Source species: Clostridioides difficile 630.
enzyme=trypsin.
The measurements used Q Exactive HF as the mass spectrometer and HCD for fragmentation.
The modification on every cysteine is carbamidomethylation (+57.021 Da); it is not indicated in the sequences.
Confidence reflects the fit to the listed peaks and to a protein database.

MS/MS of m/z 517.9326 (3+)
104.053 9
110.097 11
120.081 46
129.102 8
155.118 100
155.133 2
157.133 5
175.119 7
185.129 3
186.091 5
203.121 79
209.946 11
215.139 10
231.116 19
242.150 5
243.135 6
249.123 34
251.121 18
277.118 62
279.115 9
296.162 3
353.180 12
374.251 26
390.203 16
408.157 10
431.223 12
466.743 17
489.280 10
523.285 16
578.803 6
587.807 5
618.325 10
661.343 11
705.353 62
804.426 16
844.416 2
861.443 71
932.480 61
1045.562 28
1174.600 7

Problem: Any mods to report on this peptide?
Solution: None.

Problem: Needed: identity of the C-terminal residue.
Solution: Residue: arginine (R).

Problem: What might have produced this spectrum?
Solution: VMFELAGVSEDKAR, very high

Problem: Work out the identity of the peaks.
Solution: immonium M 104.053; immonium F 120.081; LA-CO internal 157.133; y_1 175.119; LA internal 185.129; a_2 203.121; EL-CO internal 215.139; b_2 231.116; LAG internal 242.150; EL internal 243.135; FE-CO internal 249.123; MF-CO internal 251.121; FE internal 277.118; MF internal 279.115; y_6^2 353.180; y_3 374.251; FEL internal 390.203; MFE internal 408.157; y_8^2 431.223; y_9^2 466.743; y_4 489.280; y_10^2 523.285; y_11-H2O^2 578.803; y_11^2 587.807; y_5 618.325; y_12^2 661.343; y_6 705.353; y_7 804.426; y_8-NH3 844.416; y_8 861.443; y_9 932.480; y_10 1045.562; y_11 1174.600

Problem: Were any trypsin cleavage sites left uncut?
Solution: Missed cleavage count: 1; located after K12.

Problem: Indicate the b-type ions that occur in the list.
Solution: b2.

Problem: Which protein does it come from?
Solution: Large ribosomal subunit protein uL16 (rplP, Q18CG4), residues 102 to 115.

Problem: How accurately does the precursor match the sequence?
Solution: By calculation the m/z is 517.9327, which means an error of -0.2 ppm.